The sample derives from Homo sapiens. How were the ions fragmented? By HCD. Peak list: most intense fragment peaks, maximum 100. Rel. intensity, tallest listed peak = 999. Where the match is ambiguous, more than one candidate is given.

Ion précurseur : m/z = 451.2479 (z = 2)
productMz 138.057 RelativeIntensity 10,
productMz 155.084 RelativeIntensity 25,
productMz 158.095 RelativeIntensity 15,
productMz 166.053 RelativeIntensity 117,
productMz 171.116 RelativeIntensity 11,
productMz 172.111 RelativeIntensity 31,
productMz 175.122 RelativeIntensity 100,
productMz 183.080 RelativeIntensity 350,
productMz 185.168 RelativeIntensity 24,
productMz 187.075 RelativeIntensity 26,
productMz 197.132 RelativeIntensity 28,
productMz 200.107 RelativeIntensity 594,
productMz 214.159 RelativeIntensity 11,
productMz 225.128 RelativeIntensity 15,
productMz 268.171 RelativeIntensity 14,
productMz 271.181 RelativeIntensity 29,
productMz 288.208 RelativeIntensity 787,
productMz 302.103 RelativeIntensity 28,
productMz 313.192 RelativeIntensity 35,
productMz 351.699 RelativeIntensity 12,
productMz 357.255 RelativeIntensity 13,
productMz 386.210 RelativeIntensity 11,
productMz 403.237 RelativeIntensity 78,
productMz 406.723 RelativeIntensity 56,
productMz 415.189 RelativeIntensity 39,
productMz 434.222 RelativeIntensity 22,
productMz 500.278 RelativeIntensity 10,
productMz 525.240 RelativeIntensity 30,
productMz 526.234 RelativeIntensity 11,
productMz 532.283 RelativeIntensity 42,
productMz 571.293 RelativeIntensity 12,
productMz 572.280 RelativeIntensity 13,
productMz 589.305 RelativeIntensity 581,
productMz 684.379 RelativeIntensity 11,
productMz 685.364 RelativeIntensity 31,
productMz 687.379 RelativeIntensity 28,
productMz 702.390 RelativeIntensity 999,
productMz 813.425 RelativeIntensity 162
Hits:
#1 (+43.01)-RLGEDLR 0.99
PTMs: carbamylation on the N-terminus
Calculated mass: 900.4777 Da
Error: +3.9 ppm
Matched intensity: 64%
Measured neutral mass: 900.481 Da
Identified fragments: y1-17 158.095; internal LG 171.116; y1 175.122; internal GE 187.075; y2-17 271.181; y2 288.208; internal GED 302.103; y6^2+ 351.699; y3-17 386.210; y3 403.237; internal LGED 415.189; y4 532.283; y5-18 571.293; y5-17 572.280; y5 589.305; y6-18 684.379; y6-17 685.364; y6 702.390